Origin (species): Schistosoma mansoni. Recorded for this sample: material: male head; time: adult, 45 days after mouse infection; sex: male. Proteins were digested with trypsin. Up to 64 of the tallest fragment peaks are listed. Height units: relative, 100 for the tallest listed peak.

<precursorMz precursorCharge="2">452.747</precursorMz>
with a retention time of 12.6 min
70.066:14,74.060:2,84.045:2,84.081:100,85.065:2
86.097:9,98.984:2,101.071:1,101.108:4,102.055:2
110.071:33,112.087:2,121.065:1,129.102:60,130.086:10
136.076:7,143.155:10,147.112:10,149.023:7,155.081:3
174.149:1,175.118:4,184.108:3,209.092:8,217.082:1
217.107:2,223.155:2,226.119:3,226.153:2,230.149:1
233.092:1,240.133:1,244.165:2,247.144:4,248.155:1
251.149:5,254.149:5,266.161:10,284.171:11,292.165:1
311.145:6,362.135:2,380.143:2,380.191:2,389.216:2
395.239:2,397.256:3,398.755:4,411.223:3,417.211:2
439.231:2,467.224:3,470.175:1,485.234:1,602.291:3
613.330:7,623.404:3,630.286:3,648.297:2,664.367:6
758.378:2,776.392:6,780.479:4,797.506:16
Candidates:
1. KYSELHK (near certain)
Monoisotopic mass: 903.4814 Da
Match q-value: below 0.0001
Protein: Elongation factor 1-gamma, putative (G4LXB1)
Location: 215-221
Organism: Schistosoma mansoni
Neutral mass: 903.479 Da
Order not shown by the fragments: S3-E4
Peak assignments:
147.112 y1
284.171 y2
397.256 y3
613.330 y5
776.392 y6
292.165 b2
758.378 b6
129.102 y1-H2O
130.086 y1-NH3
266.161 y2-H2O
101.108 a1
362.135 YSE-H2O internal
380.143 YSE internal
380.191 ELH internal
467.224 SELH internal
84.045 imm. E-H2O
84.081 imm. K-NH3
86.097 imm. L/I
102.055 imm. E
110.071 imm. H
136.076 imm. Y